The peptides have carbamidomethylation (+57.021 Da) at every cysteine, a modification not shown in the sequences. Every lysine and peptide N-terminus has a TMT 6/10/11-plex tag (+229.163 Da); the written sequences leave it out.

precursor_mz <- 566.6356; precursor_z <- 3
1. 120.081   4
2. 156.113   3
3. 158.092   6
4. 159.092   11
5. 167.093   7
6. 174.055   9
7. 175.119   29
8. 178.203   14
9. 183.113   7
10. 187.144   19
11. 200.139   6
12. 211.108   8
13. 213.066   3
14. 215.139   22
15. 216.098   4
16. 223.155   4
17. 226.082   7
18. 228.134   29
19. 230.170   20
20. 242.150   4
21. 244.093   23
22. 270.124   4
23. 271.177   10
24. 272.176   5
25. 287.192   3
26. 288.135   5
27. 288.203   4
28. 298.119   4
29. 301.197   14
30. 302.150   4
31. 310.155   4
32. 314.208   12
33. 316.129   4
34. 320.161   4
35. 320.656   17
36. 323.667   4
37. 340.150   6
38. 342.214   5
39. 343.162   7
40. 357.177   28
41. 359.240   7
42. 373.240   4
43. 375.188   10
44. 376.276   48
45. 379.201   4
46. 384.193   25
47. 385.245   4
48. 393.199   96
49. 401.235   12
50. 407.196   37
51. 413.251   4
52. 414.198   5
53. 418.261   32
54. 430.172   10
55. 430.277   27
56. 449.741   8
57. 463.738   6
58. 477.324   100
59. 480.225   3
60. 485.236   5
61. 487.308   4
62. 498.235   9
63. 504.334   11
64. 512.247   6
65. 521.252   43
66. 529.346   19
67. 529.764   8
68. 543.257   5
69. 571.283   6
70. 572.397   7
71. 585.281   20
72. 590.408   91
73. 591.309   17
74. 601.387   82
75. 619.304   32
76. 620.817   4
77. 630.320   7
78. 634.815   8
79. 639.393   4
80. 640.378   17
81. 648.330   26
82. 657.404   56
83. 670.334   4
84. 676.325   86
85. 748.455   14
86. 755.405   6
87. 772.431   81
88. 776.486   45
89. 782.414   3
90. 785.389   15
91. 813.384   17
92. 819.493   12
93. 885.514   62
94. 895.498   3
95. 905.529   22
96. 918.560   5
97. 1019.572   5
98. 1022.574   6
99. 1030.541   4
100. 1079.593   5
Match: GNW[Dioxidation]GHLDQVAALR
Conf.: strong, 90%
Mods: dioxidation on W3 | Elemental formula: C71[13C]4H117N22[15N]O22 | Calculated mass: 1696.8848 Da | Precursor mass error: +0.1 ppm | Share of listed intensity explained: 44% | Backbone bonds with an ion: 12 of 12 | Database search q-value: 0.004 | Protein match: Carboxylesterase 1D (Ces1d, Q8VCT4) | Neutral mass: 1696.885 Da
Fragment assignments: 676.325 b4, 772.431 y7, 885.514 y8, 657.404 y6, 521.252 b7²⁺, 407.196 b5²⁺, 619.304 b3, 175.119 y1, 357.177 int LDQ, 430.277 y4, 648.330 a4, 585.281 b8²⁺, 230.170 tag ion, 529.346 y5, 813.384 b5, 591.309 a3, 640.378 y6-NH3, 785.389 a5, 401.235 b2, 159.092 immonium W, 271.177 y2-NH3, 634.815 b9²⁺, 359.240 y3, 343.162 int DQV, 463.738 b6²⁺, 512.247 b7-H2O²⁺, 1022.574 y9, 158.092 y1-NH3, 755.405 y7-NH3, 414.198 int DQVA, 342.214 y3-NH3, 1079.593 y10, 242.150 int VAA, 413.251 y4-NH3, 288.203 y2, 670.334 b10²⁺, 373.240 a2, 287.192 b1

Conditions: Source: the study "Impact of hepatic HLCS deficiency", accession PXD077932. Sample: Mus musculus. Recorded for this sample: run type: fraction series; material: liver; genotype: Hlcs floxed; time: 24 h fasted; tmt mix: eGFP-injected control and iCre-injected Hlcs liver knockout; fraction: 4. Proteolysis was carried out with trypsin. For these measurements the instrument was Orbitrap Fusion Lumos and fragmentation was done by HCD.